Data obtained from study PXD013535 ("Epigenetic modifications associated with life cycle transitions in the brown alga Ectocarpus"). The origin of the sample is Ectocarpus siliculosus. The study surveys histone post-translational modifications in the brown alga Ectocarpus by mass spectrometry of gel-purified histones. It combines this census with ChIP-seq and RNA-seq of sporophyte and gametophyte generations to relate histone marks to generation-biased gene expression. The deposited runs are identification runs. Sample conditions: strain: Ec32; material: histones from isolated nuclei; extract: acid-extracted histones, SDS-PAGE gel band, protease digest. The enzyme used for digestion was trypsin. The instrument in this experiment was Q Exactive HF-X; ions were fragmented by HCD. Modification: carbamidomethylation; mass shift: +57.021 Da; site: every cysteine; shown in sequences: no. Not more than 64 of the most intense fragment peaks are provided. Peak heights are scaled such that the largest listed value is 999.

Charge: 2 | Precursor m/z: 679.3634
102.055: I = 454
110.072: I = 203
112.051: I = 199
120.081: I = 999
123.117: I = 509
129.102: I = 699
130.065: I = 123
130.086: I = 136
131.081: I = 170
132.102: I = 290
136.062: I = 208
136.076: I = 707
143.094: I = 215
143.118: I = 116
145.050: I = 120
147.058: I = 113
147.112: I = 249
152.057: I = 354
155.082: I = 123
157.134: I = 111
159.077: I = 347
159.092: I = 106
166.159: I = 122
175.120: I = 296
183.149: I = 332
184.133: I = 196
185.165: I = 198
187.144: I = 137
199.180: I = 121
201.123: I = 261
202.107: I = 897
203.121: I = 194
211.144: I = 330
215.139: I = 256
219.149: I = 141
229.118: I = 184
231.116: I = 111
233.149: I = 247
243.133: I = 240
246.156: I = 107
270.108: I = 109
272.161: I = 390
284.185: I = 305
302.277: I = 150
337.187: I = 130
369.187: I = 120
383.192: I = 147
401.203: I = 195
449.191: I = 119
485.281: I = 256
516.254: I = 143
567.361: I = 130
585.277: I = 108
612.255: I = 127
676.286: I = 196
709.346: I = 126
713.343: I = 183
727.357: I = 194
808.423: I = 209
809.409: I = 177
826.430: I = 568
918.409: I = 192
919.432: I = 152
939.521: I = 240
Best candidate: IPISDNSVIEGTL (99%)
Modified residues: none
Formula: C59H100N14O22
Precursor error: -1.0 ppm
Backbone bonds with an ion: 6 of 12
From protein: 60S ribosomal protein L7 (Esi_0103_0025, D8LCF0)
Location: 166-178
Taxon: Ectocarpus siliculosus
Measured neutral mass: 1356.712 Da
Cleavage: one end was not made by the enzyme
Ion assignments:
102.055: I = 454 imm(E)
110.072: I = 203 unassigned
112.051: I = 199 unassigned
120.081: I = 999 unassigned
123.117: I = 509 unassigned
129.102: I = 699 unassigned
130.065: I = 123 unassigned
130.086: I = 136 unassigned
131.081: I = 170 unassigned
132.102: I = 290 y_1
136.062: I = 208 unassigned
136.076: I = 707 unassigned
143.094: I = 215 unassigned
143.118: I = 116 unassigned
145.050: I = 120 unassigned
147.058: I = 113 unassigned
147.112: I = 249 unassigned
152.057: I = 354 unassigned
155.082: I = 123 unassigned
157.134: I = 111 unassigned
159.077: I = 347 unassigned
159.092: I = 106 unassigned
166.159: I = 122 unassigned
175.120: I = 296 unassigned
183.149: I = 332 a_2
184.133: I = 196 unassigned
185.165: I = 198 unassigned
187.144: I = 137 unassigned
199.180: I = 121 unassigned
201.123: I = 261 unassigned
202.107: I = 897 unassigned
203.121: I = 194 unassigned
211.144: I = 330 b_2
215.139: I = 256 y_2-H2O
219.149: I = 141 unassigned
229.118: I = 184 unassigned
231.116: I = 111 unassigned
233.149: I = 247 y_2
243.133: I = 240 unassigned
246.156: I = 107 unassigned
270.108: I = 109 unassigned
272.161: I = 390 y_3-H2O
284.185: I = 305 unassigned
302.277: I = 150 unassigned
337.187: I = 130 unassigned
369.187: I = 120 unassigned
383.192: I = 147 unassigned
401.203: I = 195 y_4-H2O
449.191: I = 119 unassigned
485.281: I = 256 unassigned
516.254: I = 143 unassigned
567.361: I = 130 unassigned
585.277: I = 108 unassigned
612.255: I = 127 unassigned
676.286: I = 196 unassigned
709.346: I = 126 b_7-H2O
713.343: I = 183 unassigned
727.357: I = 194 b_7
808.423: I = 209 b_8-H2O
809.409: I = 177 b_8-NH3
826.430: I = 568 b_8
918.409: I = 192 unassigned
919.432: I = 152 unassigned
939.521: I = 240 b_9